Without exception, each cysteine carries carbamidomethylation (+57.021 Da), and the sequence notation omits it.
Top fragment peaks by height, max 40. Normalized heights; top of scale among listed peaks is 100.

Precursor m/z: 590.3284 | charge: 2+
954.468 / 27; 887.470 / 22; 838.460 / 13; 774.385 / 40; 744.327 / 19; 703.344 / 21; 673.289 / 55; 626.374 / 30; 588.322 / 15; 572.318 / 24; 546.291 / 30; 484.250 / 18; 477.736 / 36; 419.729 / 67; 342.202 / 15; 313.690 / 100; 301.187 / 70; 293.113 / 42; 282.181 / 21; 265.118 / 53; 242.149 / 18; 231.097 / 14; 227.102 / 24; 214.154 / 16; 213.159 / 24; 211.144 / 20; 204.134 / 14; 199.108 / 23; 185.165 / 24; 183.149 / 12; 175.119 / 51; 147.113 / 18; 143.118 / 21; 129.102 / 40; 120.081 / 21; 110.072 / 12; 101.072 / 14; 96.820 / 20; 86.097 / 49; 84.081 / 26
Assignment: LVEPDPTRPR
Est. probability: 0.90
Not ruled out: -
PTMs: none; Intensity explained: 33%; Cleavages seen: 4 of 9; Stretches of unproven order: L1-V2, P4-D5, P6-P9
Peak labels:
175.119 y1
626.374 y5
313.690 y5^2
838.460 y7
419.729 y7^2
484.250 y8^2
213.159 b2
342.202 b3
185.165 a2
86.097 Imm-L/I

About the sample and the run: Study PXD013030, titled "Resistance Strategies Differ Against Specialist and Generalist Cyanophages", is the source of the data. Sample details: organism: Synechococcus; treatment: uninfected. Protein digestion was performed with trypsin. Instrument = Q Exactive; fragmentation = HCD.